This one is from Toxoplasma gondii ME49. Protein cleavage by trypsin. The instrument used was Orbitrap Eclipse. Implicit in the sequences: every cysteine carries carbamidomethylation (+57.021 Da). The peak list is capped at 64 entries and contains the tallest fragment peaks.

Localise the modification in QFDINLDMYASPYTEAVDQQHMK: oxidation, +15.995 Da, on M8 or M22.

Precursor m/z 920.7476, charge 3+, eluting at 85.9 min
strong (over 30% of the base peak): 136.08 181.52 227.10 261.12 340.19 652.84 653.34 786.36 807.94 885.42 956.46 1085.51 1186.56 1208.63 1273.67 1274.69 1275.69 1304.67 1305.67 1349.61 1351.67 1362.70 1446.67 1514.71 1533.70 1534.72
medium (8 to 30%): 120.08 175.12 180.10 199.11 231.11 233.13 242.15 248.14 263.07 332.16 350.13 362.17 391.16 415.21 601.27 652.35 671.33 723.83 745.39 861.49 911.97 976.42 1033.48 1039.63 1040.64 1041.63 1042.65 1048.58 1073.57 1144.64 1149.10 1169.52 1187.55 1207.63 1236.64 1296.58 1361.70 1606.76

The evidence from y(8) at 956.46, y(10) at 1186.56 and y(12) at 1446.67 fits M8 and not M22. It is on M8, making the peptide QFDINLDM(ox)YASPYTEAVDQQHMK.

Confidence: 99%
Fragment ions:
* 120.08 = imm F
* 136.08 = imm Y
* 248.14 = a(2)
* 261.12 = y(2)-17
* 362.17 = internal PYT
* 391.16 = b(3)
* 415.21 = y(3)
* 601.27 = b(5)-17
* 671.33 = y(5)
* 723.83 = y(12)^2
* 786.36 = y(6)
* 885.42 = y(7)
* 956.46 = y(8)
* 976.42 = b(8)-17
* 1085.51 = y(9)
* 1169.52 = y(10)-17
* 1186.56 = y(10)
* 1296.58 = b(11)-18
* 1349.61 = y(11)
* 1446.67 = y(12)
* 1533.70 = y(13)